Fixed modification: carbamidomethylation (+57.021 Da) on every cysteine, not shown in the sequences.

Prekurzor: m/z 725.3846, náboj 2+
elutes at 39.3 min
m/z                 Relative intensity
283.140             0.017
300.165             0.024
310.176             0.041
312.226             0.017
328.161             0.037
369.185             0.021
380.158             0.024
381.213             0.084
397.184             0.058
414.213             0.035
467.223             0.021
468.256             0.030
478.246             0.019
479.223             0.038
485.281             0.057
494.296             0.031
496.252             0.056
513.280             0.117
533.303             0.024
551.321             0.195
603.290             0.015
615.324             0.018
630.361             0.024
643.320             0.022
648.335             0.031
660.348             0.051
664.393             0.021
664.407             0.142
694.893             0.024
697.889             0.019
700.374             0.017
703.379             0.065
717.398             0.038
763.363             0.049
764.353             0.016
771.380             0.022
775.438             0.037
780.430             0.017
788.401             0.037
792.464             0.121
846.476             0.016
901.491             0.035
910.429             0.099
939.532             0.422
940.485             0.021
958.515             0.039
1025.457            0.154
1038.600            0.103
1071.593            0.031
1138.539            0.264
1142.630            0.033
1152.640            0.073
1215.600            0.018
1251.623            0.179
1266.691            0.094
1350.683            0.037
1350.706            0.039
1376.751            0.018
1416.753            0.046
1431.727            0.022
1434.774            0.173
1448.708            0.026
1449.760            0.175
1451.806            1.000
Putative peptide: VVILDFDDEKTR (confidence 0.99)
PTMs: none
Elemental formula: C64H104N16O22
Error: +2.4 ppm
Explained intensity: 21%
Backbone bonds with an ion: 8 of 11
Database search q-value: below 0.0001
Organism: Chryseobacterium nematophagum
Neutral mass: 1448.755 Da
Residues the ladder does not order: E9-R12
Fragment ions: 1138.539 (y9), 1251.623 (y10), 1449.760 (parent), 1025.457 (y8), 910.429 (y7), 763.363 (y6), 1350.683 (y11), 648.335 (y5), 533.303 (y4), 312.226 (b3)

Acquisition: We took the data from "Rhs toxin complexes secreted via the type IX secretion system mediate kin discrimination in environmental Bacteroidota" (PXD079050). In terms of species, the sample is from Chryseobacterium nematophagum. The protease used was trypsin. Data were collected on timsTOF HT.